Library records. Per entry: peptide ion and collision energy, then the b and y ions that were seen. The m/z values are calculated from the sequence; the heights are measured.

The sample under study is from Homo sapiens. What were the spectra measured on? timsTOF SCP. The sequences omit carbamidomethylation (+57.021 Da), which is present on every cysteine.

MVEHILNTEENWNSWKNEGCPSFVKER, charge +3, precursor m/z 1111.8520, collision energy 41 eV
    360.159 (100) b3
    431.743 (16) y7++
    531.325 (76) y4
    610.302 (90) b5
    661.812 (88) y11++
    723.386 (84) b6
    862.478 (40) y7

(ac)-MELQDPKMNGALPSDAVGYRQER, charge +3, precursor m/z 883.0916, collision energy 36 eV
    303.101 (62) b2
    416.185 (28) b3
    432.220 (53) y3
    489.759 (61) y8++
    544.244 (40) b4
    547.273 (43) y9++
    639.315 (55) y11++
    659.271 (13) b5
    695.857 (43) y12++
    731.376 (46) y13++
    751.385 (21) y5
    756.323 (33) b6
    759.887 (38) y14++
    808.406 (20) y6
    816.908 (42) y15++
    882.428 (36) y16++
    884.418 (100) b7
    978.512 (40) y8
    995.002 (46) y18++
    1257.560 (18) b11

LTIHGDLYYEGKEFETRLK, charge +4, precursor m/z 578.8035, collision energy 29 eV
    260.197 (32) y2
    319.169 (86) b6++
    323.698 (48) y5++
    416.298 (36) y3
    457.243 (100) b8++
    461.753 (68) y7++
    465.282 (91) b4
    517.346 (19) y4
    522.303 (51) b5
    525.801 (23) y8++
    554.311 (52) y9++
    618.833 (73) y10++
    637.330 (66) b6
    646.388 (15) y5
    700.364 (75) y11++
    750.414 (68) b7
    781.896 (51) y12++
    793.457 (33) y6
    833.909 (15) b14++
    838.438 (59) y13++
    913.478 (13) b8
    922.499 (29) y7
    924.462 (45) y15++
    1050.594 (7) y8
    1076.541 (36) b9
    1107.616 (8) y9

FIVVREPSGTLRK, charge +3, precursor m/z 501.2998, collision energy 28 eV
    261.160 (36) b2
    360.228 (20) b3
    379.730 (33) y7++
    416.298 (17) y3
    444.251 (30) y8++
    522.301 (43) y9++
    571.836 (84) y10++
    574.367 (18) y5
    621.370 (100) y11++
    661.399 (12) y6
    677.912 (49) y12++
    744.440 (25) b6
    758.452 (23) y7
    887.495 (14) y8

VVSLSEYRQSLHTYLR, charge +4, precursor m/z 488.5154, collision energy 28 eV
    288.203 (59) y2
    345.190 (92) y5++
    451.266 (30) y3
    552.314 (55) y4
    587.328 (41) y9++
    668.860 (64) y10++
    689.373 (51) y5
    733.381 (94) y11++
    776.897 (100) y12++
    778.398 (50) b7
    876.955 (90) y14++
    889.489 (39) y7

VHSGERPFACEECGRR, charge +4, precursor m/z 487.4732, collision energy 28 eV
    237.135 (77) b2
    339.161 (79) y5++
    483.698 (100) y7++
    491.249 (46) b9++
    548.272 (68) y4
    571.264 (95) b10++
    806.357 (88) y6
    855.875 (44) y14++
    966.388 (10) y7